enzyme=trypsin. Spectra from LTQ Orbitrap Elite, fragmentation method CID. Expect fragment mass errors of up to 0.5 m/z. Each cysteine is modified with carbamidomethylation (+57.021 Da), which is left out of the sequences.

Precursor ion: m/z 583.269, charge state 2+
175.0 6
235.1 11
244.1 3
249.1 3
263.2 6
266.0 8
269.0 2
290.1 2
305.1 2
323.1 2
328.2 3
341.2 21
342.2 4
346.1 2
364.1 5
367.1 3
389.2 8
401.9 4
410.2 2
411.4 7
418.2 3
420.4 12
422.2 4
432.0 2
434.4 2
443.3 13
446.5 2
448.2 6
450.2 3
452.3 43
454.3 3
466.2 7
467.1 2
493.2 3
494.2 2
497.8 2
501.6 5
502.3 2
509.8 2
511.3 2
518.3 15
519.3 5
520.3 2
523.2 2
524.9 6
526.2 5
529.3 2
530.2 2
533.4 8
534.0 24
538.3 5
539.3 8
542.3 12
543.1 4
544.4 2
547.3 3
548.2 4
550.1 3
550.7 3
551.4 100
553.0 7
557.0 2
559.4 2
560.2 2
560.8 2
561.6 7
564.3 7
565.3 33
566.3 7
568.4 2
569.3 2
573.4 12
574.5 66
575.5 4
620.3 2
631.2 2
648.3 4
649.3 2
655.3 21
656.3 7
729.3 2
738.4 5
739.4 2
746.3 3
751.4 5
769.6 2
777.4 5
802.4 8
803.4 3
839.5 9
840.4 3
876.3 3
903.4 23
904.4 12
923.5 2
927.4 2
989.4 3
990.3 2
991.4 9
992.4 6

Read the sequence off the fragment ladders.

In neutral form, the 2+ precursor at m/z 583.269 has a mass of 1164.523 Da.

Beginning at water plus a proton (19.018), read the y ions from the C-terminus:
y2 290.1: +271.1 = a gap that may be D + R (this step gives no order)
y3 389.2: +99.1 = V
y4 518.3: +129.1 = E
y5 655.3: +137.0 = H
y6 802.4: +147.1 = a mass that would fit F, or M(+15.99)
y7 903.4: +101.0 = T
Step from the last y ion to MH+: 262.1 = a gap that may be D + F, or D + M(+15.99), or M + M, or V + Y (this step gives no order)

b series from the N-terminal end, starting value H+ (1.007):
b2 263.2: +262.2 = a gap that may be D + F, or D + M(+15.99), or M + M, or V + Y (this step gives no order)
b3 364.1: +100.9 = T
b5 648.3: +284.2 = a gap that may be F + H, or H + M(+15.99), or K/Q + R (this step gives no order)
b6 777.4: +129.1 = E
b7 876.3: +98.9 = V
b8 991.4: +115.1 = D
Subtract the last b ion from the whole peptide (MH+, less water): 156.1 = R

Sequence with mass gaps: <gap 262.2>T<gap 147.1>HEVDR.

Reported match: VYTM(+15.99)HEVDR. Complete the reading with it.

262.2: VY, 262.132 by calculation
147.1: M(+15.99), 147.035 by calculation
Calculated mass 1164.523 Da; observed 1164.523 Da.

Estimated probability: 99%
Matched peaks:
- 574.5: precursor-H2O(2+)
- 452.3: y7(2+)
- 534.0: y8(2+)
- 903.4: y7
- 655.3: y5
- 518.3: y4
- 443.3: y7-H2O(2+)
- 904.4: y7 iso1
- 235.1: a2
- 991.4: b8
- 802.4: y6
- 389.2: y3
- 656.3: y5 iso1
- 263.2: b2
- 992.4: b8 iso1
- 364.1: b3
- 777.4: b6
- 519.3: y4 iso1
- 648.3: b5
- 493.2: b4-H2O
- 876.3: b7
- 803.4: y6 iso1
- 290.1: y2
- 649.3: b5 iso1